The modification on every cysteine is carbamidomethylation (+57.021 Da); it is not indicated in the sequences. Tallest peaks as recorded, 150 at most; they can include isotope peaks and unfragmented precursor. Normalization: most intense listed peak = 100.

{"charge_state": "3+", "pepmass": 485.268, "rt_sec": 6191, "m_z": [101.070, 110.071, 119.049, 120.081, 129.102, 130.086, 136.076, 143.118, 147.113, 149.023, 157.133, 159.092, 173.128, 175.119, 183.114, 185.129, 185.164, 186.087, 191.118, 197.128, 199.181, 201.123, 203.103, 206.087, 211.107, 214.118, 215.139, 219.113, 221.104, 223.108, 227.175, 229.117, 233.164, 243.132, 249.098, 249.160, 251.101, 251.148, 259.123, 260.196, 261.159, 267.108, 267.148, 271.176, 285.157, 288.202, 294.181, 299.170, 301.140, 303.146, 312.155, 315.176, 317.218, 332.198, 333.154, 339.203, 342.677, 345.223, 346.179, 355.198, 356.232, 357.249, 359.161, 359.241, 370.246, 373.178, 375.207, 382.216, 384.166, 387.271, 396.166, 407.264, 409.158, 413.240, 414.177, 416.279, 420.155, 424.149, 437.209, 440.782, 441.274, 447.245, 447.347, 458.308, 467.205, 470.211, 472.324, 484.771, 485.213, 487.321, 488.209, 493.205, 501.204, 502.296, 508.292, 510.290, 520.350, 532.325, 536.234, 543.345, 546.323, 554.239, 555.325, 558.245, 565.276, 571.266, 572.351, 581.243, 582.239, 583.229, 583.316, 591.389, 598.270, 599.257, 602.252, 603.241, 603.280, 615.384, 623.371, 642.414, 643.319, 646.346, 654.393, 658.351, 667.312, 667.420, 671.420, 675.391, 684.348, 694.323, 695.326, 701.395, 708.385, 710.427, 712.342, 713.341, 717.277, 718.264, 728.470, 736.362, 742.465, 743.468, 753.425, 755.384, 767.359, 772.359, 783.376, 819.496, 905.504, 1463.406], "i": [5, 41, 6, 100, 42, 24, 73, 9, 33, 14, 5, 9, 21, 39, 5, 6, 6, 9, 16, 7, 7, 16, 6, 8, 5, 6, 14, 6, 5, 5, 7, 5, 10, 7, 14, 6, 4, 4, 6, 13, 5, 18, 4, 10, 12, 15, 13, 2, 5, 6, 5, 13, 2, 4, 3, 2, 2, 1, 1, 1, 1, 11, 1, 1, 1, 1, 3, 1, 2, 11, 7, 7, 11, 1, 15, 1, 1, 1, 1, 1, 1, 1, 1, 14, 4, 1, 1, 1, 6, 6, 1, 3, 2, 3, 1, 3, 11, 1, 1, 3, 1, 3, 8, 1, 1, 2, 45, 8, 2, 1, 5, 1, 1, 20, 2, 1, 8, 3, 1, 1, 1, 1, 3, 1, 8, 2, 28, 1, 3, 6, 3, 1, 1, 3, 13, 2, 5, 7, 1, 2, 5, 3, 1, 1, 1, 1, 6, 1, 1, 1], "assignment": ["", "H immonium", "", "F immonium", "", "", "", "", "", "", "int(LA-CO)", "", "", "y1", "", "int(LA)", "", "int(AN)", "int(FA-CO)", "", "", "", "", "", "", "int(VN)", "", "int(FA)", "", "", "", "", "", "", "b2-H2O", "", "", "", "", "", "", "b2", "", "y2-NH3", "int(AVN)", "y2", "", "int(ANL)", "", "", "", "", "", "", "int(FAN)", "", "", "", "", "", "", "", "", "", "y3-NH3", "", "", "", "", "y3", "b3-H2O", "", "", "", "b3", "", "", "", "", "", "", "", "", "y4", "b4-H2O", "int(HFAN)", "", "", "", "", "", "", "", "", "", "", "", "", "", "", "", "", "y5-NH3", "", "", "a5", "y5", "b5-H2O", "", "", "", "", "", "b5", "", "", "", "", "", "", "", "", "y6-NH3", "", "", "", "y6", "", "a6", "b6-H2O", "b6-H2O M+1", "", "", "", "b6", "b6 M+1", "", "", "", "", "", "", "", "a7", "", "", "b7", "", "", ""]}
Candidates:
  EHFANLAVNAVLR, very strong, 99%
Formula: C65H104N20O18; Monoisotopic mass: 1452.7837 Da; Bond coverage: 10 of 12; Protein match: T-complex protein 1 subunit beta (G4VQK1); Location: 129-141; Species: Schistosoma mansoni

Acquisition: Species sampled: Schistosoma mansoni. Experimental condition: material: male posterior third (back end); time: adult, 45 days after mouse infection; sex: male. For digestion, trypsin was used.